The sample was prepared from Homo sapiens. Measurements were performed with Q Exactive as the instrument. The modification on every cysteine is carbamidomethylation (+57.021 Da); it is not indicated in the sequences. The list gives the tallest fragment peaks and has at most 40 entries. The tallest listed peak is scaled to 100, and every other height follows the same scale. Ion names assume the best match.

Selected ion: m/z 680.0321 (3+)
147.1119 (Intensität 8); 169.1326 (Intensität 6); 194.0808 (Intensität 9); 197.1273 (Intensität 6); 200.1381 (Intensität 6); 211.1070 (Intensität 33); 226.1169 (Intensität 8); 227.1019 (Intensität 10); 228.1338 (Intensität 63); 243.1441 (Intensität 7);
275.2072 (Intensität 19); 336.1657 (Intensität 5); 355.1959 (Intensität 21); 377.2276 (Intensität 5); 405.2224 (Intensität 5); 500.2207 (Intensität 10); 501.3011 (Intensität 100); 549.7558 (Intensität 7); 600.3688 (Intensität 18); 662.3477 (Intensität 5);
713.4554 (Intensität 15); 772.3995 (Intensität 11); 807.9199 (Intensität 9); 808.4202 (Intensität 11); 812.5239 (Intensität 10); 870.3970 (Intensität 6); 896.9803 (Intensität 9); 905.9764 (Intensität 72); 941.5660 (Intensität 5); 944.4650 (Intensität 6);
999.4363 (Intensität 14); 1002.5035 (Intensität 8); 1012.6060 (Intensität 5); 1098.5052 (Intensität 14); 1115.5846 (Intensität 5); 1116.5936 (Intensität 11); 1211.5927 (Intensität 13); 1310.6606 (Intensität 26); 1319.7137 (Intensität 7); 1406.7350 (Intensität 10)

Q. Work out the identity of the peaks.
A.
mz,ion
147.11,y1+
169.13,PV-CO internal
197.13,PV internal
200.14,a2+
211.11,b2-NH3+
226.12,QP internal
227.10,PE internal
228.13,b2+
275.21,y2+
355.20,PEK internal
405.22,PVAH internal
501.30,y4+
600.37,y5+
713.46,y6+
772.40,y13++
807.92,y14++
808.42,y14++ iso1
812.52,y7+
896.98,y16-H2O++
905.98,y16++
941.57,y8+
1012.61,y9+
1319.71,y11+
1406.74,y12+

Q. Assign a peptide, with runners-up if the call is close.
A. VQPVAHSCFAEVIVPEKK (firm)

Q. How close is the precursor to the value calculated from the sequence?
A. Theoretical m/z = 680.0312, thus error = +1.3 ppm.